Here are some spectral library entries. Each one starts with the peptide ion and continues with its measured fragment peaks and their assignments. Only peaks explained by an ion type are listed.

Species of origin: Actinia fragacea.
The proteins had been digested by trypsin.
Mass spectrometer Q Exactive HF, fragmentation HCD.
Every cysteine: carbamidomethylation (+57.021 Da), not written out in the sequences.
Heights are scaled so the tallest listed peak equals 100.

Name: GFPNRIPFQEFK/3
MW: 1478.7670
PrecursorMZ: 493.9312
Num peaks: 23
101.071 5 imm. Q
102.056 6 imm. E
120.081 100 imm. F
129.103 24 y1-H2O
130.087 13 y1-NH3
147.113 23 y1
177.103 91 a2
187.087 10 b2-H2O
205.098 12 b2
276.171 4 y2-H2O
294.182 26 y2
368.204 15 int. PNR
405.213 6 y3-H2O
425.900 9 y10+++
481.288 10 int. PNRI
502.230 4 int. PFQE
551.284 4 y4
589.819 12 y9++
629.835 4 y10-NH3++
638.346 38 y10++
698.348 4 y5
725.409 6 int. PNRIPF
795.403 12 y6
Estimated probability: 99%

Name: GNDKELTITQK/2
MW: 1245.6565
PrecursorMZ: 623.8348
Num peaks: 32
101.071 11 imm. Q
129.102 100 y1-H2O
130.086 18 y1-NH3
147.112 35 y1
172.071 18 b2
215.139 6 int. LT
230.112 12 int. TQ
244.128 15 int. DK
257.160 15 y2-H2O
258.144 22 y2-NH3
270.072 5 b3-NH3
275.171 15 y2
376.218 33 y3
398.165 5 b4-NH3
415.193 5 b4
472.276 7 y4-NH3
480.788 9 y8++
489.300 8 y4
526.222 8 b5-H2O
538.301 10 y9++
544.233 12 b5
590.350 19 y5
615.318 15 prec-NH3++
657.316 15 b6
703.429 22 y6
740.354 6 b7-H2O
758.364 19 b7
814.463 6 y7-H2O
832.478 27 y7
871.452 10 b8
960.561 5 y8
1075.596 7 y9
Estimated probability: 99%

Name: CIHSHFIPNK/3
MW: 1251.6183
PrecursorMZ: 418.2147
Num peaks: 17
110.072 20 imm. H
120.081 63 imm. F
129.103 100 y1-H2O
130.087 19 y1-NH3
133.043 7 a1
147.113 24 y1
246.128 22 a2
261.156 8 y2
318.140 4 b5++
341.182 5 y3-NH3
358.209 24 y3
391.674 4 b6++
471.292 4 y4
490.265 4 y8++
607.275 4 a5
635.273 7 b5
782.338 5 b6
Estimated probability: 99%

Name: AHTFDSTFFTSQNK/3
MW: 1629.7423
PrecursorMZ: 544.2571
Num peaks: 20
101.072 14 imm. Q
110.072 7 imm. H
120.081 100 imm. F
129.103 22 y1-H2O
130.087 5 y1-NH3
147.113 9 y1
209.104 13 b2
216.099 5 int. SQ
221.129 7 int. TF-CO
249.124 4 int. TF
261.156 9 y2
310.153 5 b3
372.187 4 y3-NH3
476.247 13 y4
572.247 7 b5
577.294 19 y5
641.266 4 b6-H2O
724.365 12 y6
742.315 8 b7-H2O
760.327 3 b7
Estimated probability: 99%